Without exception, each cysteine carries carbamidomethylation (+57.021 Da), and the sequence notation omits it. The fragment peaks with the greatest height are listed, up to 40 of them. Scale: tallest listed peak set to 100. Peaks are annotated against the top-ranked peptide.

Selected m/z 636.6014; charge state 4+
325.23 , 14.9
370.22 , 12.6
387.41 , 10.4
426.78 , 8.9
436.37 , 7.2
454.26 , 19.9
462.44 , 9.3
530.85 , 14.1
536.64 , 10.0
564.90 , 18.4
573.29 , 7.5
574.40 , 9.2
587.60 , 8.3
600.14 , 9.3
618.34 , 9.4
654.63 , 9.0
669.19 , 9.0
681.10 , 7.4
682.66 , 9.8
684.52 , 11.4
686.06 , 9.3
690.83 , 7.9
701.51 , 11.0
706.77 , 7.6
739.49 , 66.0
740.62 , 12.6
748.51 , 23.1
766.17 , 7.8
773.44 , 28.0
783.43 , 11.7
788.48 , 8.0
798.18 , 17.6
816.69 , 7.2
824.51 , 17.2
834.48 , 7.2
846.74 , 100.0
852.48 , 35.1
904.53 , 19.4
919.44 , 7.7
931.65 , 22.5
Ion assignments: [(846.74, "y(15)++"), (739.49, "b(7)"), (852.48, "b(8)"), (773.44, "y(7)"), (748.51, "y(13)++"), (931.65, "y(17)++ or b(9)-H2O"), (454.26, "b(4)"), (904.53, "y(8)"), (564.90, "y(15)+++"), (798.18, "y(14)++"), (824.51, "a(8)"), (325.23, "a(3)"), (370.22, "b(7)++"), (740.62, "b(7) isotope"), (684.52, "y(12)++"), (387.41, "y(7)++"), (462.44, "y(4)"), (426.78, "b(8)++"), (834.48, "b(8)-H2O"), (436.37, "b(4)-H2O")]
Match: RVPTPMGLPVQFTSKMPTISSIR
Estimated confidence: good
PTMs: none | Molecular formula: C113H191N31O31S2 | Error: +0.0 ppm | Cleavages seen: 9 of 22 | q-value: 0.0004 | Source protein: Vitellogenin-6 (vit-6, P18948) | Taxon: Caenorhabditis elegans | Precursor neutral mass: 2542.376 Da

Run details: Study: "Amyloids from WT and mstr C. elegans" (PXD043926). The specimen is from Caenorhabditis elegans. Recorded for this sample: strain: N2; genotype: wild type; material: whole worms; time: young adult; extract: amyloid enrichment (water-recovered, NaCl-precipitated insoluble fraction). The protease used was trypsin. The peptide ions were fragmented by HCD; the mass spectrometer was Orbitrap Fusion Lumos. Fragment masses are of low resolution, good to about 0.5 m/z.